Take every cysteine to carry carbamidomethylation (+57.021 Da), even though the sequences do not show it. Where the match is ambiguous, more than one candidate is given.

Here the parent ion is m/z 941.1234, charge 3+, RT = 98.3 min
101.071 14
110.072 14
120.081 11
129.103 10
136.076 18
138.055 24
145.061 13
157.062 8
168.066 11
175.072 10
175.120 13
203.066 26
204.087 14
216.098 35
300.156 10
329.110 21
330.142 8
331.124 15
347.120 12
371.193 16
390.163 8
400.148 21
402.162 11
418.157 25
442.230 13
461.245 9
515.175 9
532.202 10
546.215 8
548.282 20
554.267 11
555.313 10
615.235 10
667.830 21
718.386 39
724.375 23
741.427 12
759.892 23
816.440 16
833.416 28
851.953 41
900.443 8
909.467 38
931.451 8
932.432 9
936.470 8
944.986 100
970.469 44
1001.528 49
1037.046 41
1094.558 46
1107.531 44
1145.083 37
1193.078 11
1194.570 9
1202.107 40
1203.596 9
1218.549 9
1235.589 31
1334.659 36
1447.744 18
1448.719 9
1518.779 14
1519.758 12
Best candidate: SDSGANTDALADALAIVQHHDAVSGTQR as its M+1 isotope [99%]
Modifications: none
Chemical formula: C115H186N38O45
Matched intensity: 83%
Bonds covered: 22 of 27
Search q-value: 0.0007
Peak annotations: 944.99 [y18^2+], 1001.53 [y19^2+], 1094.56 [y21^2+], 970.47 [y9], 1107.53 [y10], 1037.05 [y20^2+], 851.95 [y16^2+], 1202.11 [y23^2+], 718.39 [y7], 909.47 [y17^2+], 1145.08 [y22^2+], 1334.66 [y12], 216.10 [NT internal], 1235.59 [y11], 833.42 [y8], 203.07 [b2], 418.16 [b5], 759.89 [y14^2+], 724.38 [y13^2+], 329.11 [b4-H2O], 667.83 [y12^2+], 400.15 [b5-H2O], 548.28 [y5], 1447.74 [y13], 816.44 [y15^2+], 371.19 [DALA internal], 331.12 [NTD internal], 1518.78 [y14], 110.07 [imm(H)], 101.07 [imm(Q)], 175.12 [y1], 145.06 [SG internal], 347.12 [b4], 402.16 [ANTD internal], 554.27 [y10^2+], 615.24 [b7-H2O], 532.20 [b6], 175.07 [a2], 300.16 [DAL internal], 515.18 [b6-NH3], 461.25 [y4], 330.14 [SGAN internal], 390.16 [a5], 936.47 [y18-NH3^2+]

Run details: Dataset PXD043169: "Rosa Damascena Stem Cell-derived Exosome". Organism: Rosa x damascena. The sample: material: stem cell-derived exosome; extract: SDS-PAGE in-gel tryptic digest. Peptides were produced with trypsin as the protease. Acquisition was done on Q Exactive.